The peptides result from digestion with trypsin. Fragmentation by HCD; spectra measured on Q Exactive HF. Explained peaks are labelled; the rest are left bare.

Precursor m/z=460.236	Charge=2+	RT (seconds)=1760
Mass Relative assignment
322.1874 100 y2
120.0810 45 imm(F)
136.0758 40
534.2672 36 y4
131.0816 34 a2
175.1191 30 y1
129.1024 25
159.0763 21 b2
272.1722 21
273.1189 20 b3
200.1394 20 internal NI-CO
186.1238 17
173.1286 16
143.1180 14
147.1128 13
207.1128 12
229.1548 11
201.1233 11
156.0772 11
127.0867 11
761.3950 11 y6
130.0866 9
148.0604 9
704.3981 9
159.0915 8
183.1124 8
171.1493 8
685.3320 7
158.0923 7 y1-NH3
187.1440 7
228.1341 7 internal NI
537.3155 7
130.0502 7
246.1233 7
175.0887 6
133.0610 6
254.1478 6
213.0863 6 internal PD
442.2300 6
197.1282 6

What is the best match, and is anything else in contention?
SANIPDFR
Estimated confidence: confident, 98%

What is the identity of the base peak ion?
Peak m/z 322.1874 -> y2: the last 2 residues (FR), charge 1+.

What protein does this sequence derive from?
UDP-glucuronosyltransferase 3A2 (Ugt3a2, Q8JZZ0), residues 60 to 67 (other genes whose proteins hold it: 1).